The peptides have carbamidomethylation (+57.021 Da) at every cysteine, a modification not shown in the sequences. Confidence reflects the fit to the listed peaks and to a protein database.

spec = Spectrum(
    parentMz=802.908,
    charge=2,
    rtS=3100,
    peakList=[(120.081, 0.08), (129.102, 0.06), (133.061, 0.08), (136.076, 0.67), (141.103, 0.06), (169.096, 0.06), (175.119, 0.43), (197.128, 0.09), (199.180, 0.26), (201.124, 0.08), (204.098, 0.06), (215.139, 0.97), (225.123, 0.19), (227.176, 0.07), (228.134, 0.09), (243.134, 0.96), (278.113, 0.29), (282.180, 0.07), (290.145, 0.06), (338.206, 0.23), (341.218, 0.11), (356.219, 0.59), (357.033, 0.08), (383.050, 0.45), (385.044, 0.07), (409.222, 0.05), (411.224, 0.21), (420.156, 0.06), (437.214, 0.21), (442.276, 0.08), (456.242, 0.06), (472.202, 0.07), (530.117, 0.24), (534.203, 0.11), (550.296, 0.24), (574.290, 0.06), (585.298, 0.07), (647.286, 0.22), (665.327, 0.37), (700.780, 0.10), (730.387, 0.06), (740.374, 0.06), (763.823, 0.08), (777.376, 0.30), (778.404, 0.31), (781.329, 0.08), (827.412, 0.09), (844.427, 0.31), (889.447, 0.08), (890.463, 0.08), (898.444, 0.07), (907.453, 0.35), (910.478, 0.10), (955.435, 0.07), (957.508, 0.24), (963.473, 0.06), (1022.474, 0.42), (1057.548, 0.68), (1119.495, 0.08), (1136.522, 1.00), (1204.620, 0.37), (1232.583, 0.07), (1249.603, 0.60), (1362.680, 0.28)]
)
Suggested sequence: EILLNDEIDLFDR
Confidence in the match: probable, 90%
Close rivals: none
PTMs: none; Calculated mass: 1603.8094 Da; Matched intensity: 59%; Bond coverage: 11 of 12; Protein: Deoxyhypusine hydroxylase (NEZAVI_LOCUS11356, A0A9P0HJA9); Taxon: Nezara viridula; Precursor neutral mass: 1603.801 Da; Order not shown by the fragments: E1-I2
Ions assigned:
* 120.08 = imm(F)
* 175.12 = y1
* 199.18 = IL-CO internal
* 215.14 = a2
* 225.12 = b2-H2O
* 227.18 = IL internal
* 228.13 = LN internal
* 243.13 = b2
* 290.15 = y2
* 338.21 = b3-H2O
* 341.22 = LLN internal
* 356.22 = b3
* 437.21 = y3
* 456.24 = LLND internal
* 472.20 = LNDE internal
* 550.30 = y4
* 665.33 = y5
* 778.40 = y6
* 827.41 = b7
* 889.45 = y7-H2O
* 907.45 = y7
* 1022.47 = y8
* 1119.50 = y9-NH3
* 1136.52 = y9
* 1232.58 = y10-NH3
* 1249.60 = y10
* 1362.68 = y11

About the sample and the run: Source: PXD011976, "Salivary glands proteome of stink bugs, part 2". Sample source (organism): Nezara viridula. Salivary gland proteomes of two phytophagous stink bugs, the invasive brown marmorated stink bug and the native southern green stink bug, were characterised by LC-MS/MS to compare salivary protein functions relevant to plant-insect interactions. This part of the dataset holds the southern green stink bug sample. Sample conditions: material: salivary glands; sex and stage: mature female; extract: soluble protein extract, trypsin digest. For digestion, trypsin was used. The measurements were made on Q Exactive Plus.